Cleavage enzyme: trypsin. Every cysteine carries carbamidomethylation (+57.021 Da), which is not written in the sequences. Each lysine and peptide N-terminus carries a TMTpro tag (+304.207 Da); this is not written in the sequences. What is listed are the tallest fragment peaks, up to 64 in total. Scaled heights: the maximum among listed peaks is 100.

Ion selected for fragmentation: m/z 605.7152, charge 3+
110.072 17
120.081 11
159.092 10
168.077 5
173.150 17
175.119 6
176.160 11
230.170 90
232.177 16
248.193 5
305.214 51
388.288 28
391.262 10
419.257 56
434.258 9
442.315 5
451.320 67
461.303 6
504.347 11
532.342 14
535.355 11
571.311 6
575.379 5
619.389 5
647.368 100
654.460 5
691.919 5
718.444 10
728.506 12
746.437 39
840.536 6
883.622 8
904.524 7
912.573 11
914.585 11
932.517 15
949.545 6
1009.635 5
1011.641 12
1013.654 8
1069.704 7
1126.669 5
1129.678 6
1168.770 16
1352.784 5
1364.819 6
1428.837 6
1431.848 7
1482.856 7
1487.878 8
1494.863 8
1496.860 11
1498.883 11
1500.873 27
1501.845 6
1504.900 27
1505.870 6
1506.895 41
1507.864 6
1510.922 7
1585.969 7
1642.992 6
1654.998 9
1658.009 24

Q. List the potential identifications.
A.
  NIDVWKK [99%]

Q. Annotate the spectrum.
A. imm. W 159.092, cleaved tag 305.214, a1 391.262, b1 419.257, y2(2+) 442.315, y1 451.320, a2 504.347, b2 532.342, y3(2+) 535.355, b3 647.368, a4 718.444, b4 746.437, y2 883.622, a5 904.524, b5 932.517, y3 1069.704, y4 1168.770, b6 1364.819

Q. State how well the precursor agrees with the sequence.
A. The m/z should be 605.7151 in theory, so the error is +0.1 ppm.

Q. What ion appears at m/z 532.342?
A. The peak at m/z 532.342 comes from b2, that is, the first 2 residues (NI), charge 1+.